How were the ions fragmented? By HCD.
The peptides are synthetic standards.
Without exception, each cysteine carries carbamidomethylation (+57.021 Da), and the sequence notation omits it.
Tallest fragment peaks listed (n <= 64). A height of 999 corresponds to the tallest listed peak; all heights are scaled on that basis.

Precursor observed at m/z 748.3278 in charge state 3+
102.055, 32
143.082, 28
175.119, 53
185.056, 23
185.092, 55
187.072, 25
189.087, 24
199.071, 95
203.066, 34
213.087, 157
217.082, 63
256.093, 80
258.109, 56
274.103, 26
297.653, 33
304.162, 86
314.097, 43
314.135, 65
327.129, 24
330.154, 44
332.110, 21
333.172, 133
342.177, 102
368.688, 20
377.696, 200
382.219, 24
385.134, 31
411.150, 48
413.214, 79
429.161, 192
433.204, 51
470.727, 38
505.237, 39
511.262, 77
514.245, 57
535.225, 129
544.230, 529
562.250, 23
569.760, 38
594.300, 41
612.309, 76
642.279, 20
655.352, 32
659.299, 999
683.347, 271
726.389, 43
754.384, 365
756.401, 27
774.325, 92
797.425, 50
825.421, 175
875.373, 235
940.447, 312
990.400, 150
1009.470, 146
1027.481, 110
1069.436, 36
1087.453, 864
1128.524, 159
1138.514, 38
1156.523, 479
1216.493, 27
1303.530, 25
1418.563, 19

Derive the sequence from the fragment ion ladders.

The uncharged mass of the precursor at m/z 748.3278 (3+) is 2241.962 Da.

y series (read from the C-terminus; start 19.018, water plus a proton):
y1 175.119: +156.101 = R
y2 304.162: +129.043 = E
y3 433.204: +129.042 = E
y4 562.250: +129.046 = E
y5 659.299: +97.049 = P
y6 774.325: +115.026 = D
y7 875.373: +101.048 = T
y8 990.400: +115.027 = D
y9 1087.453: +97.053 = P
y10 1216.493: +129.040 = E
y11 1303.530: +87.037 = S
y12 1418.563: +115.033 = D
Delta (MH+ - last y): 824.41 = a gap, left open

The b series goes from the N-terminus, and its starting value is a proton (1.007):
b? 382.219: +381.212 = a gap, left open
b? 511.262: +129.043 = E
b? 612.309: +101.047 = T
b? 683.347: +71.038 = A
b? 754.384: +71.037 = A
b? 825.421: +71.037 = A
b? 940.447: +115.026 = D
b? 1027.481: +87.034 = S
b? 1156.523: +129.042 = E

Combined: [gap 381.212]ETAAADSEPDTDPEEER. These steps give only the mass of each gap.

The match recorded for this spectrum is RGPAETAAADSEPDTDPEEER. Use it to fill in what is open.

381.212 = RGPA (calculated 381.212)
Total: 2241.962 Da calculated, 2241.962 Da from the precursor.

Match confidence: high
Marked peaks: y1 (175.119), y2 (304.162), y3 (433.204), y4 (562.250), y5 (659.299), y5²⁺ (330.154), y6 (774.325), y7 (875.373), y8 (990.400), y9 (1087.453), y9²⁺ (544.230), y10 (1216.493), y11 (1303.530), y12 (1418.563), b4 (382.219), b5 (511.262), b6 (612.309), b7 (683.347), b7²⁺ (342.177), b8 (754.384), b8²⁺ (377.696), b9 (825.421), b9²⁺ (413.214), b10 (940.447), b10²⁺ (470.727), b11 (1027.481), b11²⁺ (514.245), b12 (1156.523), y5-NH3 (642.279), y9-H2O (1069.436), y9-H2O²⁺ (535.225), b6-H2O (594.300), b6-H2O²⁺ (297.653), b7-H2O²⁺ (333.172), b8-H2O²⁺ (368.688), b11-H2O (1009.470), b11-H2O²⁺ (505.237), b12-H2O (1138.514), b12-H2O²⁺ (569.760), a7 (655.352), a8 (726.389), a9 (797.425), a12 (1128.524), internal AA (143.082), internal DS-H2O (185.056), internal PD-CO (185.092), internal AD (187.072), internal SE-CO (189.087), internal SE-H2O (199.071), internal DS (203.066), internal PD (213.087), internal SE (217.082), internal ADS-H2O (256.093), internal AAD (258.109), internal ADS (274.103), internal DSE-H2O (314.097), internal SEP (314.135), internal DSE (332.110), internal DSEP (429.161), E immonium (102.055)